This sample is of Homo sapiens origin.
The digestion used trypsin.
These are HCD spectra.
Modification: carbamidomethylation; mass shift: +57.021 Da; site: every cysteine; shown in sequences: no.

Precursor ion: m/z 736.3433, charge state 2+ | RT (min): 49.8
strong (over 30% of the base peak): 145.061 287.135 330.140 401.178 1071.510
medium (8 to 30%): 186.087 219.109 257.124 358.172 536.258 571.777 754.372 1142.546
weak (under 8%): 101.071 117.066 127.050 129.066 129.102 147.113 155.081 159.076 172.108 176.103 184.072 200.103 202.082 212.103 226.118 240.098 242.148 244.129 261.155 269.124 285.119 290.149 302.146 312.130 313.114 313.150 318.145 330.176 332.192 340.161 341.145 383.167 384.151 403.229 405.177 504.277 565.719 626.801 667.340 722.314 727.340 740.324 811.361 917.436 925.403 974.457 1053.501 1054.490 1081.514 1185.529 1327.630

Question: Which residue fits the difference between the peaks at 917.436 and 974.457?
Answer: Observed 57.021, residue mass 57.021, matched to glycine (G).

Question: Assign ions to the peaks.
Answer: y1+ +K = 147.113 | y2+ +N = 261.155 | y3+ +A = 332.192 | y4+ +A = 403.229 | y5+ +T = 504.277 | y6+ +Y = 667.340 | y7+ +S = 754.372 | y8+ +Y = 917.436 | y9+ +G = 974.457 | y10+ +P = 1071.510 | y10++ = 536.258 | y11+ +A = 1142.546 | y11++ = 571.777 | y13+ +GQ = 1327.630 | b1+ +[Carbamyl]-T = 145.061 | b2+ +G = 202.082 | b3+ +Q = 330.140 | b4+ +A = 401.178 | y1-H2O+ = 129.102 | y2-NH3+ = 244.129 | y10-H2O+ = 1053.501 | y10-NH3+ = 1054.490 | y12-H2O++ = 626.801 | b2-H2O+ = 184.072 | b3-H2O+ = 312.130 | b3-NH3+ = 313.114 | b4-H2O+ = 383.167 | b4-NH3+ = 384.151 | a1+ = 117.066 | a3+ = 302.146 | prec-H2O++ = 727.340 | internal PG = 155.081 | internal QA-CO = 172.108 | internal GQ = 186.087 | internal QA = 200.103 | internal APG = 226.118 | internal GQA = 257.124 | internal PGY = 318.145 | internal TAAN = 358.172 | internal PGYS = 405.177 | Q immonium = 101.071

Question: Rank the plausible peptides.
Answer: [Carbamyl]-TGQAPGYSYTAANK
Confidence: 99%

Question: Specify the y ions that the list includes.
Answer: y1, y2, y3, y4, y5, y6, y7, y8, y9, y10, y11 and y13.

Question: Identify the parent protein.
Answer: Cytochrome c (CYCS, P99999), residues 41 to 54.

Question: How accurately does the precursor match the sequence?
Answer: Calculated m/z 736.3442 implies an error of -1.3 ppm.